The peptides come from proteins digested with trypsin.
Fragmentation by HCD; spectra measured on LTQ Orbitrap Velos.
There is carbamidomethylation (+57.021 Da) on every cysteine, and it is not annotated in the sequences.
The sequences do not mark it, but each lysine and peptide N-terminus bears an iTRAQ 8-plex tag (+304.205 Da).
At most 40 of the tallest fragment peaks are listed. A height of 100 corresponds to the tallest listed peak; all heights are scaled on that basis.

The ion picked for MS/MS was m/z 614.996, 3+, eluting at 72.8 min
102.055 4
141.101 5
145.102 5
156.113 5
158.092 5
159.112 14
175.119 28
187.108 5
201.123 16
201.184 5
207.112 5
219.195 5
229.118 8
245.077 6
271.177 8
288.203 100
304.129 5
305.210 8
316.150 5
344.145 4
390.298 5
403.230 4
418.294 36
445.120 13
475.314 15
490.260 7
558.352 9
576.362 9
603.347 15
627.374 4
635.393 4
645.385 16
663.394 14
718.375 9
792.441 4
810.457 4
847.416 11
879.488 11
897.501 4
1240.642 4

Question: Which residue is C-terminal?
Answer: R, that is, arginine.

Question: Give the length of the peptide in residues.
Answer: Peptide length = 14 residues.

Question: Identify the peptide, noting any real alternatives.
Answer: IGTSFSVEDISDIR (prob. 0.99)

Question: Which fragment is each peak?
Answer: 102.055 [imm(E)] | 158.092 [y1-17] | 159.112 [int SV-28] | 175.119 [y1] | 187.108 [int SV] | 201.123 [int IS] | 229.118 [int VE] | 245.077 [int ED] | 271.177 [y2-17] | 288.203 [y2] | 305.210 [whole tag] | 316.150 [int SVE] | 344.145 [int VED] | 390.298 [a1] | 403.230 [y3] | 418.294 [b1] | 475.314 [b2] | 490.260 [y4] | 558.352 [b3-18] | 576.362 [b3] | 603.347 [y5] | 635.393 [a4] | 645.385 [b4-18] | 663.394 [b4] | 718.375 [y6] | 792.441 [b5-18] | 810.457 [b5] | 847.416 [y7] | 879.488 [b6-18] | 897.501 [b6] | 1240.642 [b9]

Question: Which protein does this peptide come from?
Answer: 18S rRNA (pseudouridine(1248)-N1)-methyltransferase (Emg1, A6ILJ1, Rattus norvegicus), residues 174 to 187.

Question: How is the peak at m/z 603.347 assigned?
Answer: Peak at m/z 603.347, assigned y5: the last 5 residues (ISDIR), charge 1+.

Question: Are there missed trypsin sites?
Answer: None present.

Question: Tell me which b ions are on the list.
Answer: b1, b2, b3, b4, b5, b6 and b9.